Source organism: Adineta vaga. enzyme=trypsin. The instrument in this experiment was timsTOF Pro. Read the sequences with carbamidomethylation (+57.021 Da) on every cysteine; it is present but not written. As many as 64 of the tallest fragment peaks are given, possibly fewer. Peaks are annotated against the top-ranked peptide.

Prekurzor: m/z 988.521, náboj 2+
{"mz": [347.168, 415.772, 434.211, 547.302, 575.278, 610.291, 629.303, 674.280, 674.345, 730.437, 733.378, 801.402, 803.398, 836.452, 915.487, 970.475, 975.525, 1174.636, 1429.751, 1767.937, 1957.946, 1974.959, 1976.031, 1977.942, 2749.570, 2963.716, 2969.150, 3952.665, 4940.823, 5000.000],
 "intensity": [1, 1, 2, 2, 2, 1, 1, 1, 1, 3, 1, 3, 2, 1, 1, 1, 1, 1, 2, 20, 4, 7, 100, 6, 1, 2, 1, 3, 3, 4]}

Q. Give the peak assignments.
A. 347.168 y3 +DGR, 575.278 y5 +LD, 674.345 y6 +V, 915.487 y8 +LQ, 1429.751 y12, 1767.937 y15 +PQI, 434.211 b4, 547.302 b5 +I, 733.378 b6 +W, 1174.636 b10, 1976.031 precursor

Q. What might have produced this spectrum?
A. AHPQIWNTLLQVLDDGR (99%)

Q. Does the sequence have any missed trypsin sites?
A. Zero missed sites.